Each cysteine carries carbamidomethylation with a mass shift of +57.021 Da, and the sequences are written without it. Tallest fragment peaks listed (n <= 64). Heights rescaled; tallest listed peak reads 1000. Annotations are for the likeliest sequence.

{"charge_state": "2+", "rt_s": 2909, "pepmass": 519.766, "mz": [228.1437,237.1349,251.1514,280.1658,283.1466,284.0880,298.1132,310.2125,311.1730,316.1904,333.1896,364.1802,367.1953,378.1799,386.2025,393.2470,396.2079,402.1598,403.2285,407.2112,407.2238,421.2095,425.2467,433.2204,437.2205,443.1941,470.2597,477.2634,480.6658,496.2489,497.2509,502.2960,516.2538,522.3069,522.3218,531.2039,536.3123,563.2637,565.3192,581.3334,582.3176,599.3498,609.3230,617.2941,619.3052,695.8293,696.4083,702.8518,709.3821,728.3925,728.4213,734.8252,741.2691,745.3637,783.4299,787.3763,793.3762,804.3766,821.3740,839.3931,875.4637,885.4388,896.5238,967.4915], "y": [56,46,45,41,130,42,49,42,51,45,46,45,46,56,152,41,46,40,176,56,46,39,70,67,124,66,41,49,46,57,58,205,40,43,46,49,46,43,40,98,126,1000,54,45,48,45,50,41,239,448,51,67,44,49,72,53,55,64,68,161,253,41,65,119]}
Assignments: y3 +LDR = 403.2285, y4 +V = 502.2960, y5 +P = 599.3498, y6 +E = 728.3925, y7 +F = 875.4637, y3-NH3 = 386.2025, y5-H2O = 581.3334, y5-NH3 = 582.3176, a2 = 283.1466, int(PVL) = 310.2125
Proposed peptide: YFEPVLDR
Chance of being right: 99%
Formula: C49H71N11O14
Intensity explained: 46%
Backbone bonds with an ion: 5 of 7
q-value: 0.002

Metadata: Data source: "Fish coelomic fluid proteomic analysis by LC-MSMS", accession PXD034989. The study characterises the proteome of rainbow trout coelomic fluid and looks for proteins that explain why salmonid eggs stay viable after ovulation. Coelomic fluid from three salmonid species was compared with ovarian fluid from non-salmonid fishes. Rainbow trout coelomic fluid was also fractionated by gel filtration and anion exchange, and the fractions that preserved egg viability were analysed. Proteolysis was carried out with trypsin. The instrument in this experiment was timsTOF Pro.